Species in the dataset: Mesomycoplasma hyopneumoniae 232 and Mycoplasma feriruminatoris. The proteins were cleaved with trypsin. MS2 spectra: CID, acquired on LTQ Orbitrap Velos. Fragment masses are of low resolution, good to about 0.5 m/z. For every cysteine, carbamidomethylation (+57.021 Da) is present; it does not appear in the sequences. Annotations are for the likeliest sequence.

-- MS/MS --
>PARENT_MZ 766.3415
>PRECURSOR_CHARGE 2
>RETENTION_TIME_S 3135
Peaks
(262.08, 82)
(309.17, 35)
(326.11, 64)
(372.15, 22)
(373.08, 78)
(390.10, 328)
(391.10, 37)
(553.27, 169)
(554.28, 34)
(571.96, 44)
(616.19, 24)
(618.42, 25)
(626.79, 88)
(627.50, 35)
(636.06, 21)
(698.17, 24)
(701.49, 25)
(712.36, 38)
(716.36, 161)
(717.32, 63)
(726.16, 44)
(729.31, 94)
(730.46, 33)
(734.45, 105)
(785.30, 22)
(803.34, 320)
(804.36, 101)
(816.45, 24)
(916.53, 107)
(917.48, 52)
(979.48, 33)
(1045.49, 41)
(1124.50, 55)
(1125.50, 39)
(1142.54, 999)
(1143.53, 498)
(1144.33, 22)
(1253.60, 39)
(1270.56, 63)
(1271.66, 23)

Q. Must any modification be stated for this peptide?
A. Yes, as follows: oxidation on M1.

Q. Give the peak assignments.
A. 553.27 (y(5)) | 716.36 (y(6) +Y) | 803.34 (y(7) +S) | 916.53 (y(8) +L) | 1045.49 (y(9) +E) | 1142.54 (y(10) +P) | 571.96 (y(10)++) | 1270.56 (y(11) +Q) | 262.08 (b(2) +M[+15.9949]N) | 390.10 (b(3) +Q) | 616.19 (b(5) +PE) | 729.31 (b(6) +L) | 816.45 (b(7) +S) | 979.48 (b(8) +Y) | 785.30 (y(7)-H2O) | 1253.60 (y(11)-NH3) | 626.79 (y(11)-H2O++) | 373.08 (b(3)-NH3) | 712.36 (b(6)-NH3) | 391.10 (b(3) isotope) | 554.28 (y(5) isotope) | 717.32 (y(6) isotope) | 730.46 (b(6) isotope) | 804.36 (y(7) isotope) | 917.48 (y(8) isotope) | 1143.53 (y(10) isotope) | 1271.66 (y(11) isotope)

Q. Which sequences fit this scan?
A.
1) M[+15.9949]NQPELSYYGTGR (probable)

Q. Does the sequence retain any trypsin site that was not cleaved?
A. No.

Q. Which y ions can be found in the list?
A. y5, y6, y7, y8, y9, y10 and y11.

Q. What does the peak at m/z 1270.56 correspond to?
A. m/z: 1270.56 | Ion: y(11) | Description: the last 11 residues (QPELSYYGTGR), charge 1+